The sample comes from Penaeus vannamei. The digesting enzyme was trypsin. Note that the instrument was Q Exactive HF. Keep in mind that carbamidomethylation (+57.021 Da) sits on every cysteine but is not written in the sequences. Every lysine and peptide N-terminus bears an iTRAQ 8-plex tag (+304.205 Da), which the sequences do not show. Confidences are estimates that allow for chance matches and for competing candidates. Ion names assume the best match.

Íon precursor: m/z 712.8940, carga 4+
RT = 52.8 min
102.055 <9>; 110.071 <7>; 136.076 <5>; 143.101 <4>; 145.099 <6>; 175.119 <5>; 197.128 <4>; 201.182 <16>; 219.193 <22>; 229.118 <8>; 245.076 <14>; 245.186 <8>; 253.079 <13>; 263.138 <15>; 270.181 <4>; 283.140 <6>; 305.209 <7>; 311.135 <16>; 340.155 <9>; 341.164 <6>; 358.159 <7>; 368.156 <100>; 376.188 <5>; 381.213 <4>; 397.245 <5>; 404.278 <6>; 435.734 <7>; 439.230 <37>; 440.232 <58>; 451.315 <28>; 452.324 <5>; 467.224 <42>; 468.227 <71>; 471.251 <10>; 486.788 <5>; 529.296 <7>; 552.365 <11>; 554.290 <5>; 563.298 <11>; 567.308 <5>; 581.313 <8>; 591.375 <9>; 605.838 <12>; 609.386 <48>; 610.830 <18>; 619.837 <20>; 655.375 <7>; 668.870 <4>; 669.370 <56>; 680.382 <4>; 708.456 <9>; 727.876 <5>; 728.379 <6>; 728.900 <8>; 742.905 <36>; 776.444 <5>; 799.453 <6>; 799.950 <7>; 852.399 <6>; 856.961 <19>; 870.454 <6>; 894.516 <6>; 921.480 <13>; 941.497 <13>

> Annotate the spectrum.
451.315  y1 +K
552.365  y2 +T
609.386  y3 +G
708.456  y4 +V
894.516  y6 +DA
404.278  b1 +V
870.454  b5
435.734  b5^2
941.497  b6 +A
471.251  b6^2
563.298  b8^2 +PS
619.837  b9^2 +I
669.370  b10^2 +V
742.905  b11^2 +F
799.453  b12^2 +I
856.961  b13^2 +D
921.480  b14^2 +E
591.375  y3-H2O
554.290  b8-H2O^2
610.830  b9-H2O^2
358.159  int IDE
376.188  int FID
397.245  int PSIV
102.055  imm. E
110.071  imm. H
305.209  tag ion
799.950  b12^2 iso1

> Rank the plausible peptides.
VAEEHAPSIVFIDEIDAVGTK
Chance of being right: 0.99

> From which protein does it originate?
26S protease regulatory subunit 4 (C7M84_023157, A0A3R7NCQ6), residues 234 to 254.

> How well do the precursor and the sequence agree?
A theoretical m/z of 712.8943 puts the error at -0.4 ppm.

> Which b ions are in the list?
b1, b5, b6, b8, b9, b10, b11, b12, b13 and b14.